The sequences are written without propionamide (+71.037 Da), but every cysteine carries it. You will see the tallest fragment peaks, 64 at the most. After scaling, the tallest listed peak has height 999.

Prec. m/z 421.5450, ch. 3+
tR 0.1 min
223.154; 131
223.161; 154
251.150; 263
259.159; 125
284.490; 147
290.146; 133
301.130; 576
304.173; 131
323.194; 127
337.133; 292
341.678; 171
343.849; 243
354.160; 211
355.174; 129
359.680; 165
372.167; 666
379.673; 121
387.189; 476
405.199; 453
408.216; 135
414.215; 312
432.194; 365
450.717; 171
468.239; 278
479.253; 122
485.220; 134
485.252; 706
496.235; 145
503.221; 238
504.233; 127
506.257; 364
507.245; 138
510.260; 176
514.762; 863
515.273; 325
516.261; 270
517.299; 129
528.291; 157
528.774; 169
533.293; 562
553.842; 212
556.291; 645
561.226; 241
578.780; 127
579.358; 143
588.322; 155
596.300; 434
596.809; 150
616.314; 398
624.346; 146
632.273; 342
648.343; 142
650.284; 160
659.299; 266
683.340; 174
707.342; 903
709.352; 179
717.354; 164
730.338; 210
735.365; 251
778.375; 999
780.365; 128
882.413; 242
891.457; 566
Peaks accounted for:
y3+ +EEK: 405.20
y4+ +K: 533.29
y5+ +C: 707.34
y6+ +A: 778.38
y7+ +L: 891.46
y8++ +H: 514.76
y9++ +Y: 596.30
b3+ +AYH: 372.17
b4+ +L: 485.25
b5+ +A: 556.29
b6+ +C: 730.34
y3-H2O+: 387.19
y4-NH3+: 516.26
y8-NH3++: 506.26
b3-H2O+: 354.16
a5+: 528.29
HL-CO internal: 223.15
HL internal: 251.15
YH internal: 301.13
YHL internal: 414.22
CKE internal: 432.19
HLAC internal: 496.24
Interpretation: AYHLACKEEK
Est. probability: 0.99
Lower-ranked matches: none close
Modifications: only the fixed ones | Formula: C55H87N15O17S | Theoretical neutral mass: 1261.6125 Da | Share of listed intensity explained: 57% | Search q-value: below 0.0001 | From protein: Protein kinase C and casein kinase substrate in neurons protein 1 (PACSIN1, Q9BY11) | Taxon: Homo sapiens | Stretches of unproven order: E8-K10

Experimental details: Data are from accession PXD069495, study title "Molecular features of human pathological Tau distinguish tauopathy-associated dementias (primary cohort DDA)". The sample originates from Homo sapiens. Recorded for this sample: material: cerebral cortex; clinical group: chronic traumatic encephalopathy; extract: sarkosyl-insoluble fraction. Protease used: trypsin. The measurements were made on timsTOF Pro.